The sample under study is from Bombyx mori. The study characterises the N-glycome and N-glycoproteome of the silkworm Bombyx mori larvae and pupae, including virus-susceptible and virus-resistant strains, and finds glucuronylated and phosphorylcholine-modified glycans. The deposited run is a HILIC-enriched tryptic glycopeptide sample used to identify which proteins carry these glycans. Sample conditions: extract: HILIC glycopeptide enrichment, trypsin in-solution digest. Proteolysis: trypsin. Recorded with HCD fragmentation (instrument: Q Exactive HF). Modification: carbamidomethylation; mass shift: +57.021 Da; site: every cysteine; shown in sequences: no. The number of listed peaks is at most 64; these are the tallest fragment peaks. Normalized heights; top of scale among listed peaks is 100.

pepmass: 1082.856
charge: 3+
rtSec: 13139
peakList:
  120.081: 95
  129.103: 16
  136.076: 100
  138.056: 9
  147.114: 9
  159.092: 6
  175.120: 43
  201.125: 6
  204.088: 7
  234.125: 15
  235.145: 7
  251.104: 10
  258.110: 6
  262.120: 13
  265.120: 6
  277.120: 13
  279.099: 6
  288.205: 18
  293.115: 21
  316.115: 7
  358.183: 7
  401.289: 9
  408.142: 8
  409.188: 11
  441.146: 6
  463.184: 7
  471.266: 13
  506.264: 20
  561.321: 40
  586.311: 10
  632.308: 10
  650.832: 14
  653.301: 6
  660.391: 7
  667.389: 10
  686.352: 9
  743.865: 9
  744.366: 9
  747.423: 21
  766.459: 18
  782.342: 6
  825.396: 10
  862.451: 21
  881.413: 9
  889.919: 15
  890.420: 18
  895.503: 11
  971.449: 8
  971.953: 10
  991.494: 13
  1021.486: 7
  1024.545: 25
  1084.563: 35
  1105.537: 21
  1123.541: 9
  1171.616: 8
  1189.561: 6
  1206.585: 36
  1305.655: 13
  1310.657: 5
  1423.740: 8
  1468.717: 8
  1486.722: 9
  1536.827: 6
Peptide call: LPLM[Oxidation]PVVEEFEADYEYVTNEDSVCIIR
Confidence: 98%
Alternatives: n/a
Elemental formula: C144H220N32O49S2
Monoisotopic mass: 3245.5148 Da
Explained intensity: 65%
Labelled peaks: Imm-F 120.081, Imm-Y 136.076, y1+ 175.120, int. VT 201.125, int. DY-CO 251.104, int. YE-CO 265.120, int. EF 277.120, int. DY 279.099, y2+ 288.205, int. YE 293.115, int. EAD 316.115, int. PLM[Oxidation] 358.183, y3+ 401.289, int. DYE 408.142, int. FEAD 463.184, b4+ 471.266, y4+ 561.321, y5+ 660.391, b6+ 667.389, y6+ 747.423, b7+ 766.459, y7+ 862.451, b8+ 895.503, y8+ 991.494, b9+ 1024.545, y9+ 1105.537, b10+ 1171.616, y10-NH3+ 1189.561, y10+ 1206.585, y11+ 1305.655, y12+ 1468.717, b13+ 1486.722